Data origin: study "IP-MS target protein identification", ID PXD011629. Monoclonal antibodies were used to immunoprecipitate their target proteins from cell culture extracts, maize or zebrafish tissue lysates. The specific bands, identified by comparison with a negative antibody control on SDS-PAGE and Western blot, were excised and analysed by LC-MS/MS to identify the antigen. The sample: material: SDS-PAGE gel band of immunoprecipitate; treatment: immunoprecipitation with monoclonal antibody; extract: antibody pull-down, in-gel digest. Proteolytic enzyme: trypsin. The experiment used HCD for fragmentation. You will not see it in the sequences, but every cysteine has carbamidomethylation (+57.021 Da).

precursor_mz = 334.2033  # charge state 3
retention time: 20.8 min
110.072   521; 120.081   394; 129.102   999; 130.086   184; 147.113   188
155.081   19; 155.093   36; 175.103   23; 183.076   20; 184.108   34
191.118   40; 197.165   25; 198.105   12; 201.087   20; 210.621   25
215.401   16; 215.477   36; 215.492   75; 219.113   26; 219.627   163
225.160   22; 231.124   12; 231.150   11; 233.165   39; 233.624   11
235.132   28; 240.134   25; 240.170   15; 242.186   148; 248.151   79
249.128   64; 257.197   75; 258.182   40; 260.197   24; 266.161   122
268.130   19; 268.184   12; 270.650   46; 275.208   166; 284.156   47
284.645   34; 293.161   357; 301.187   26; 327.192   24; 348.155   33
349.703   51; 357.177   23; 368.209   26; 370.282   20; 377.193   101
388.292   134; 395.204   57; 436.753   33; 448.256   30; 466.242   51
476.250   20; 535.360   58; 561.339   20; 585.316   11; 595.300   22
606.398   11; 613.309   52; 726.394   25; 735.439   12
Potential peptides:
#1 HKEAFLKK (confidence 0.99)
Modifications: none; Elemental formula: C47H77N13O11; Precursor mass error: +1.5 ppm; Explained intensity: 72%; Backbone bonds with an ion: 6 of 7; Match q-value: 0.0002; Observed mass: 999.588 Da; Stretches of unproven order: H1-K2
Annotation:
110.072   521 immonium H; 120.081   394 immonium F; 129.102   999 y1-H2O; 130.086   184 y1-NH3; 147.113   188 y1
155.081   19 ?; 155.093   36 ?; 175.103   23 ?; 183.076   20 internal-EA-H2O; 184.108   34 ?
191.118   40 internal-AF-CO; 197.165   25 ?; 198.105   12 b3++; 201.087   20 internal-EA; 210.621   25 ?
215.401   16 ?; 215.477   36 ?; 215.492   75 ?; 219.113   26 internal-AF; 219.627   163 ?
225.160   22 ?; 231.124   12 ?; 231.150   11 ?; 233.165   39 ?; 233.624   11 b4++
235.132   28 ?; 240.134   25 ?; 240.170   15 ?; 242.186   148 internal-LK; 248.151   79 b2-H2O
249.128   64 ?; 257.197   75 y2-H2O; 258.182   40 y2-NH3; 260.197   24 ?; 266.161   122 b2
268.130   19 ?; 268.184   12 y4++; 270.650   46 ?; 275.208   166 y2; 284.156   47 ?
284.645   34 ?; 293.161   357 ?; 301.187   26 ?; 327.192   24 ?; 348.155   33 internal-EAF
349.703   51 ?; 357.177   23 ?; 368.209   26 ?; 370.282   20 y3-H2O; 377.193   101 b3-H2O
388.292   134 y3; 395.204   57 b3; 436.753   33 ?; 448.256   30 ?; 466.242   51 b4
476.250   20 internal-KEAF; 535.360   58 y4; 561.339   20 ?; 585.316   11 a5; 595.300   22 b5-H2O
606.398   11 y5; 613.309   52 b5; 726.394   25 b6; 735.439   12 y6